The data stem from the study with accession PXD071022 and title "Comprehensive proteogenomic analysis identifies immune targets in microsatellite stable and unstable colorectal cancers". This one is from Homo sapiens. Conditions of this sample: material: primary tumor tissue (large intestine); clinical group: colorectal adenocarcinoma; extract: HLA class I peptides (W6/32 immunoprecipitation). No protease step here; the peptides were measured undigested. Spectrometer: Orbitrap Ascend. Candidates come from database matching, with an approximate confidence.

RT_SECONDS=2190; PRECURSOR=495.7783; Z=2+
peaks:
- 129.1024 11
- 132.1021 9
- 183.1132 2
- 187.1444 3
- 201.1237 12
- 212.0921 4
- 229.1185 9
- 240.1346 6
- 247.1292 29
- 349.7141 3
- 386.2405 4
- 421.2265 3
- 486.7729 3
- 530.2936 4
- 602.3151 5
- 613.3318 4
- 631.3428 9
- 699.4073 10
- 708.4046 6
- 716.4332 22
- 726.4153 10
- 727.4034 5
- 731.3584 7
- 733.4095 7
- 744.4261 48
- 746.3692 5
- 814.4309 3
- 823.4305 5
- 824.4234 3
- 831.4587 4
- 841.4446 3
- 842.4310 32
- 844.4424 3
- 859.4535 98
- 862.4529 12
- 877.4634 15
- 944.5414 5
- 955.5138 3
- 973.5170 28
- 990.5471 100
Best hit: KEKGSTLDL, probability 99%
PTMs: none; Chemical formula: C42H75N11O16; Monoisotopic mass: 989.5393 Da; Intensity explained: 77%; Backbone bonds with an ion: 7 of 8; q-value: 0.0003; Source protein: Stearoyl-CoA desaturase (SCD, O00767); Position in protein: 194-202; Precursor neutral mass: 989.542 Da
Peak annotations: prec (990.5471) | b8 (859.4535) | b7 (744.4261) | b8-NH3 (842.4310) | y2 (247.1292) | a7 (716.4332) | y8 (862.4529) | b7-H2O (726.4153) | b6 (631.3428) | y1 (132.1021) | y2-H2O (229.1185) | y7 (733.4095) | b2-H2O (240.1346) | b7-NH3 (727.4034) | a8 (831.4587) | b5 (530.2936) | b6-H2O (613.3318) | b3 (386.2405) | prec-H2O²⁺ (486.7729) | b8-H2O (841.4446) | y8-H2O (844.4424) | b8-H2O²⁺ (421.2265)